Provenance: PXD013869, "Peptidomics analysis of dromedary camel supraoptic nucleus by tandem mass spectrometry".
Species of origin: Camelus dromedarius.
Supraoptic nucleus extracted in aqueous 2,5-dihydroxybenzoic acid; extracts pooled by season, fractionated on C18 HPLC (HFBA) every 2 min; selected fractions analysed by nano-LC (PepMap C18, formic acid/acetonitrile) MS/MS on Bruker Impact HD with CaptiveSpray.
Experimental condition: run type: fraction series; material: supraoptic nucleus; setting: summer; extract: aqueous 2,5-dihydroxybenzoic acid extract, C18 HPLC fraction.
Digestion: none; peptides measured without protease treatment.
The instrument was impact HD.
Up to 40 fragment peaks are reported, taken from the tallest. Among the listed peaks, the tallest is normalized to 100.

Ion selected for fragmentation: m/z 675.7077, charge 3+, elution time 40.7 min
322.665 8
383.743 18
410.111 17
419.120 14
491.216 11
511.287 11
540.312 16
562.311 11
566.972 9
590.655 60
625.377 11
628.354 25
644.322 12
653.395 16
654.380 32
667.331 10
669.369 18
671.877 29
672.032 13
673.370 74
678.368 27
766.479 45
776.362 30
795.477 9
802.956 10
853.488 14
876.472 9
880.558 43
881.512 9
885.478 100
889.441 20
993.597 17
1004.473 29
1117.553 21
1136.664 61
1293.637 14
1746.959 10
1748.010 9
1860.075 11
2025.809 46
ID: AAIPKDKAILDIERPDLM[Oxidation], probability 0.99
Molecular formula: C89H153N23O28S | Mass error: +1.8 ppm | Share of listed intensity explained: 44% | Bonds covered: 9 of 17 | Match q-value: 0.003 | Protein: Dematin (Dematin, A0A5N4CB18) | Position in protein: 20-37 | Measured neutral mass: 2024.101 Da | Residues whose order the peaks leave open: A1-I3, P4-A8, E13-R14, P15-D16
Fragment ions: {"491.216": "y4", "776.362": "y6 +ER", "889.441": "y7 +I", "1004.473": "y8 +D", "1117.553": "y9 +L", "885.478": "y15(2+)", "590.655": "y15(3+)", "795.477": "b8", "1136.664": "b11 +ILD", "625.377": "b12(2+) +I", "1746.959": "b16", "1860.075": "b17 +L", "876.472": "y15-H2O(2+)", "540.312": "int PKDKA", "653.395": "int PKDKAI"}